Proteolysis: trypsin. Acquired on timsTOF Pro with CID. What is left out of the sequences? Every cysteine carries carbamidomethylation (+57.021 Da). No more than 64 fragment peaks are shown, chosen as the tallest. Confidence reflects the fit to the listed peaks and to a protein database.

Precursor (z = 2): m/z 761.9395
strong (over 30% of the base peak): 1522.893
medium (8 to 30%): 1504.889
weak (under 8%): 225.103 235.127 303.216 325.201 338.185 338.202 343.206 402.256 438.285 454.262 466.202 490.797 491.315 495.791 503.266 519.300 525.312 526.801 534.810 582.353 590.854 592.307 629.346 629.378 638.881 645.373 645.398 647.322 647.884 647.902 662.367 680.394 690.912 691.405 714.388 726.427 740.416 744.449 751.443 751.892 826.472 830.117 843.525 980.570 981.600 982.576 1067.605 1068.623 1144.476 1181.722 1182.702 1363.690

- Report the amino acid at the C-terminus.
  Arginine, written R.

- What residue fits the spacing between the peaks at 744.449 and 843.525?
  The separation is 99.076, consistent with valine (V) at residue mass 99.068.

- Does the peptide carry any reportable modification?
  Modifications to report: none.

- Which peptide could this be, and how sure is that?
    AASILSHVVKDNLR (high, 99%)

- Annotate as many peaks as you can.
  {"prec": 1522.89, "y5": 645.37, "y6": 744.45, "y7": 843.53, "y3": 402.26, "y8++": 490.80, "y8": 980.57, "b7-H2O": 662.37, "b6-H2O": 525.31, "y13++": 726.43, "y9": 1067.61, "y11-NH3++": 638.88, "b4": 343.21, "y12++": 690.91, "y7-NH3": 826.47, "y10++": 590.85}

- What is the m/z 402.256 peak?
  What appears at m/z 402.256 is y3, namely the last 3 residues (NLR), charge 1+.